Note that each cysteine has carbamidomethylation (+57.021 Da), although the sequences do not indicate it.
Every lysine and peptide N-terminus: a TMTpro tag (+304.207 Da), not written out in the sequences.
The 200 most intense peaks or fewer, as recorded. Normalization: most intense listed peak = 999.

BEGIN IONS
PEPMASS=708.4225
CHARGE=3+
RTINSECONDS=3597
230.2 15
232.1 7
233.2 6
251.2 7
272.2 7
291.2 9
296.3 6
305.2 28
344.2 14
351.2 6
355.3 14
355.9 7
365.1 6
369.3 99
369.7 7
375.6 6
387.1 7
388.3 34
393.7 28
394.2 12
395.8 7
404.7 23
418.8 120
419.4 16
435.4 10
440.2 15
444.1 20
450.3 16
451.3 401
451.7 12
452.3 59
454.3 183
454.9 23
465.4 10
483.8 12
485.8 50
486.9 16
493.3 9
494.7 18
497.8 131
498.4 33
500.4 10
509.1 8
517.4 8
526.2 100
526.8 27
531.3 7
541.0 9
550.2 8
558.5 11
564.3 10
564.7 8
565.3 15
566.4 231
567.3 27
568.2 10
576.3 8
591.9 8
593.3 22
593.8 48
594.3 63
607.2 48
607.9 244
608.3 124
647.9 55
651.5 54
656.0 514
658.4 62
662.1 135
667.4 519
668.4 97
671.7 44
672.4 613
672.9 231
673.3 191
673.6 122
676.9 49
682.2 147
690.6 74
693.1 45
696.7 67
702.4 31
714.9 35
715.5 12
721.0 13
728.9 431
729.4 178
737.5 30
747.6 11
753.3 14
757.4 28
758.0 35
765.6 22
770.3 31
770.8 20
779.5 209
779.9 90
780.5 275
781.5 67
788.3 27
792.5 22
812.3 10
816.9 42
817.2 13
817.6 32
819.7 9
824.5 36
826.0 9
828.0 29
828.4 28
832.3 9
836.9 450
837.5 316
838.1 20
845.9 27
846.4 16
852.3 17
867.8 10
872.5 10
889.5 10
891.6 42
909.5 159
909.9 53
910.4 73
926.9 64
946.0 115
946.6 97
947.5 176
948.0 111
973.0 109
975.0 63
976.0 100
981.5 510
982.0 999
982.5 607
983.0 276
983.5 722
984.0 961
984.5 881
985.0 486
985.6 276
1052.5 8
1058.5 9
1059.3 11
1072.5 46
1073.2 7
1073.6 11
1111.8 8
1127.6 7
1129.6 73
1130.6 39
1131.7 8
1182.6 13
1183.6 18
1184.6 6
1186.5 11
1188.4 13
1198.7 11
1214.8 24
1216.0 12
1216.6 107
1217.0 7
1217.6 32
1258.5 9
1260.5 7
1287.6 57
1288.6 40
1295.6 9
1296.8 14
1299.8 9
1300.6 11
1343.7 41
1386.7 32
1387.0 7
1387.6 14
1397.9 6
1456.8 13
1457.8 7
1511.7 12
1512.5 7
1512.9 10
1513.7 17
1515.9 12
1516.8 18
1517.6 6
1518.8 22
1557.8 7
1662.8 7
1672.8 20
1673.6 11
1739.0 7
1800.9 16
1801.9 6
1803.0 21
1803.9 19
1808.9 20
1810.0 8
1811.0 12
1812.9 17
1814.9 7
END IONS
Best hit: KVASGYELTDK
How sure: 99%
Other possibilities: none
PTMs: only the fixed ones | Chemical formula: C77[13C]21H162N16[15N]6O28 | Calculated mass: 2122.2456 Da | Intensity explained: 31% | Bonds covered: 10 of 10 | Protein: Neutral metalloproteinase (KY5_0630c, A0A291Q2C1) | Location: 235-245 | Organism: Streptomyces formicae | Measured neutral mass: 2122.246 Da
Peaks accounted for: 451.3 y1; 566.4 y2; 667.4 y3; 780.5 y4; 909.5 y5; 1072.5 y6; 1129.6 y7; 1216.6 y8; 1287.6 y9; 1386.7 y10; 737.5 b1; 369.3 b1²⁺; 418.8 b2²⁺; 454.3 b3²⁺; 497.8 b4²⁺; 526.2 b5²⁺; 1214.8 b6; 607.9 b6²⁺; 1343.7 b7; 672.4 b7²⁺; 728.9 b8²⁺; 779.5 b9²⁺; 1672.8 b10; 836.9 b10²⁺; 891.6 y5-H2O; 828.0 b10-H2O²⁺; 567.3 y2+i; 668.4 y3+i; 781.5 y4+i; 1130.6 y7+i; 1288.6 y9+i; 1673.6 b10+i

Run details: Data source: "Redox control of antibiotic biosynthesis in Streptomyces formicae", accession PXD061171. Species of origin: Streptomyces formicae. Experimental condition: material: whole-cell biomass; medium: SFM agar; time: 5 days growth. Proteins were digested with trypsin. Instrument: Orbitrap Eclipse; fragmentation: CID. Expect fragment mass errors of up to 0.5 m/z.